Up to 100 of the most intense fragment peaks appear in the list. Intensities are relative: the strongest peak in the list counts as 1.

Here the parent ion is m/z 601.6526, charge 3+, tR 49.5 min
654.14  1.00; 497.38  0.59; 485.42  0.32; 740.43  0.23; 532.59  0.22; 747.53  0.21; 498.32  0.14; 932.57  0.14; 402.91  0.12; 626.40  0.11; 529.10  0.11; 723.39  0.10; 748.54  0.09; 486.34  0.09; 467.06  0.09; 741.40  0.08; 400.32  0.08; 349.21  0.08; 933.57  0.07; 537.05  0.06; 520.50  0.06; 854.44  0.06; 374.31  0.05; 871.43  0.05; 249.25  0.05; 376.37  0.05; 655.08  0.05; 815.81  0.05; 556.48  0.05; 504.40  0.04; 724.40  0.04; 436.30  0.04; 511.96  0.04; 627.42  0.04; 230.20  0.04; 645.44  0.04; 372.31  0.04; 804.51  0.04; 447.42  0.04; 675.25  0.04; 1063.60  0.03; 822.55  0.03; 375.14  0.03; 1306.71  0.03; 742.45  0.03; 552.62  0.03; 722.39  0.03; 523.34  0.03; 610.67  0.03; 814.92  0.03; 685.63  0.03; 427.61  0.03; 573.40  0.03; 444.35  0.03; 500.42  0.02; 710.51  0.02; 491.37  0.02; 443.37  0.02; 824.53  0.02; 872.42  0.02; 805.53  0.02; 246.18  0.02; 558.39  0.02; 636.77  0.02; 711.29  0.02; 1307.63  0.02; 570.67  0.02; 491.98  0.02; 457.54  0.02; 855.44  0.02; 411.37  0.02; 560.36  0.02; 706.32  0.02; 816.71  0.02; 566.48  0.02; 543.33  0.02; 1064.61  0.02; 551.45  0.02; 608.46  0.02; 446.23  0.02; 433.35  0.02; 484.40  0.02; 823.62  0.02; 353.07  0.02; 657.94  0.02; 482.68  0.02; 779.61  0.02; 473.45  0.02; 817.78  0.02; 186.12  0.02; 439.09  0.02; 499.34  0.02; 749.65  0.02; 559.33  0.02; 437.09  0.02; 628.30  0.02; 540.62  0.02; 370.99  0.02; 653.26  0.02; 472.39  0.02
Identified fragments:
- y2 +AR, 246.18
- y4 +PG, 400.32
- y5 +P, 497.38
- y5(2+), 249.25
- y6 +E, 626.40
- y7 +N, 740.43
- y8 +M, 871.43
- y8(2+), 436.30
- y9(2+) +Q, 500.42
- y10(2+) +G, 529.10
- b2 +(tmt)-AA, 372.31
- b3 +L, 485.42
- b5 +VY, 747.53
- b6 +G, 804.51
- b6(2+), 402.91
- b7 +Q, 932.57
- b7(2+), 467.06
- b8 +M, 1063.60
- b8(2+), 532.59
- b10 +NE, 1306.71
- b10(2+), 654.14
- y7-H2O, 722.39
- y7-NH3, 723.39
- y8-NH3, 854.44
- a4, 556.48
- b3+i, 486.34
- y5+i, 498.32
- y6+i, 627.42
- y7-NH3+i, 724.40
- y7+i, 741.40
- b5+i, 748.54
- b6+i, 805.53
- y8-NH3+i, 855.44
- y8+i, 872.42
- b7+i, 933.57
- b8+i, 1064.61
- b10+i, 1307.63
Interpretation: (tmt)-AALVYGQMNEPPGAR (99%)
Modifications: a TMT 6/10/11-plex tag on the N-terminus
Molecular formula: C76[13C]4H128N21[15N]O23S
Monoisotopic mass: 1801.9348 Da
Bond coverage: 10 of 14
Neutral mass: 1801.936 Da
Residues whose order the peaks leave open: A1-A2, V4-Y5, P12-G13, A14-R15

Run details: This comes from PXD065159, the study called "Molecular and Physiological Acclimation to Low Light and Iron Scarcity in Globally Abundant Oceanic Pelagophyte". Organism: Pelagomonas calceolata. Sample conditions: strain: CCMP1756; material: cells; medium: Aquil synthetic seawater; mixed conditions: iron replete, deplete and resupply at high and low light, day and night, plus pooled reference; fraction: 4. Protein cleavage by trypsin. MS/MS on LTQ Orbitrap Velos, fragmentation by CID. Expect fragment mass errors of up to 0.5 m/z.